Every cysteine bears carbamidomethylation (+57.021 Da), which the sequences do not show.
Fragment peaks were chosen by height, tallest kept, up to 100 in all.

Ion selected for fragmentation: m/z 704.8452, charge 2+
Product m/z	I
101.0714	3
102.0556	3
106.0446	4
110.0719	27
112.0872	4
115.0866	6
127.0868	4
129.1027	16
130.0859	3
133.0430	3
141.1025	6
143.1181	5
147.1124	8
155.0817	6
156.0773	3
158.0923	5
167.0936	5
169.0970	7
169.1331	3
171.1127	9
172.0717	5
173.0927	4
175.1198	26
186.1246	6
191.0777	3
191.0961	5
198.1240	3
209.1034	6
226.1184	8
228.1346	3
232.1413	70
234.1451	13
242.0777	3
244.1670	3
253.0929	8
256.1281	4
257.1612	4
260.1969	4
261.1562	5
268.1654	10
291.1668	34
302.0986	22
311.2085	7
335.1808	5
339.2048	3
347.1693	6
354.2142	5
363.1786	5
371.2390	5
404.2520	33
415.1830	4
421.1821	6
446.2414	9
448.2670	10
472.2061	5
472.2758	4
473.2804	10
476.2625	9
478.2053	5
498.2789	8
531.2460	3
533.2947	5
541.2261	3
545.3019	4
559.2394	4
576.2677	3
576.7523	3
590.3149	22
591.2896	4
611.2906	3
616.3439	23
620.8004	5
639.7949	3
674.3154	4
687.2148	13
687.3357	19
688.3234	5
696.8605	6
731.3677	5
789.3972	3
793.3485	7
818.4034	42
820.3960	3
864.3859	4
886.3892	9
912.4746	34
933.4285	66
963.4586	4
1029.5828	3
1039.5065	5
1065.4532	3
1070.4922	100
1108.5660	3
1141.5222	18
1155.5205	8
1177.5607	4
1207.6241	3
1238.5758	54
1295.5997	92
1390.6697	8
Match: IGPAHDSDAVVDGR (confidence 99%)
Chemical formula: C58H93N19O22
Share of listed intensity explained: 61%
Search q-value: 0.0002
Taxon: Streptomyces rimosus
Neutral mass: 1407.676 Da
Peak identities: H immonium at 110.0719, R-NH3 immonium at 112.0872, int GP-CO at 127.0868, int PA-CO at 141.1025, a2 at 143.1181, int GP at 155.0817, y1-NH3 at 158.0923, int PA at 169.0970, b2 at 171.1127, y1 at 175.1198, int AH at 209.1034, int GPA at 226.1184, y2 at 232.1413, int HD at 253.0929, b3 at 268.1654, a4 at 311.2085, b4 at 339.2048, y3 at 347.1693, int GPAH at 363.1786, int PAHD at 421.1821, y4 at 446.2414, a5 at 448.2670, b5 at 476.2625, y5 at 545.3019, b6 at 591.2896, y6 at 616.3439, y13-NH3++ at 639.7949, y7 at 731.3677, b8 at 793.3485, y8 at 818.4034, b9 at 864.3859, y9 at 933.4285, b10 at 963.4586, y10 at 1070.4922, y11 at 1141.5222, b12 at 1177.5607, y12 at 1238.5758, y13 at 1295.5997

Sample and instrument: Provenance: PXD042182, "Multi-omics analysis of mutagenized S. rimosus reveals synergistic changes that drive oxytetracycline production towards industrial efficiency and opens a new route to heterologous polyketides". This sample is of Streptomyces rimosus subsp. rimosus origin. Sample conditions: material: cells. Protein cleavage by trypsin. The instrument in this experiment was Q Exactive HF. Fragment m/z values are singly charged equivalents where a charge could be assigned, and as recorded otherwise.